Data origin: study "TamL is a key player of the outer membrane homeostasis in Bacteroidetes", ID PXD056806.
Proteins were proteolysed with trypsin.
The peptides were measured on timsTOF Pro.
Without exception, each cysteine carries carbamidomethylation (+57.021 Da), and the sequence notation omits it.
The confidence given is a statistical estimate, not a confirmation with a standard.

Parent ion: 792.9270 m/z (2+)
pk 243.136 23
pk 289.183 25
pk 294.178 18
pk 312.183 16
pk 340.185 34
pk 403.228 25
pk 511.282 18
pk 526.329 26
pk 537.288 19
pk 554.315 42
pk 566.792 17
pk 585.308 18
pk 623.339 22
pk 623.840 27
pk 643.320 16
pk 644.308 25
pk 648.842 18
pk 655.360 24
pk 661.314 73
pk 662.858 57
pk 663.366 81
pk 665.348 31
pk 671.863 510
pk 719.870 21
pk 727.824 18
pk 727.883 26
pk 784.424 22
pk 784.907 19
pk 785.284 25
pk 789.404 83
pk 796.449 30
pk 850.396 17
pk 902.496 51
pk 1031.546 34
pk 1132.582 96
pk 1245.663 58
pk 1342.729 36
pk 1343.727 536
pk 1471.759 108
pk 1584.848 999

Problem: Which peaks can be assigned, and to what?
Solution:
289.183  y3
403.228  y4
661.314  y6
789.404  y7
902.496  y8
1031.546  y9
1132.582  y10
566.792  y10^2+
1245.663  y11
623.339  y11^2+
1342.729  y12
671.863  y12^2+
1471.759  y13
243.136  b2
340.185  b3
554.315  b5
796.449  b7
648.842  b11^2+
719.870  b13^2+
662.858  y12-18^2+
727.883  y13-17^2+
665.348  b6-18
784.424  p-17^2+
1584.848  p
623.840  y11^2+ iso1
663.366  y12-18^2+ iso1

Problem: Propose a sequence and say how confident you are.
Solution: {"IEPITEIKEENAAK": 0.99}

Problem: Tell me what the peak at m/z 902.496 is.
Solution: The peak at m/z 902.496 comes from y8, that is, the last 8 residues (IKEENAAK), charge 1+.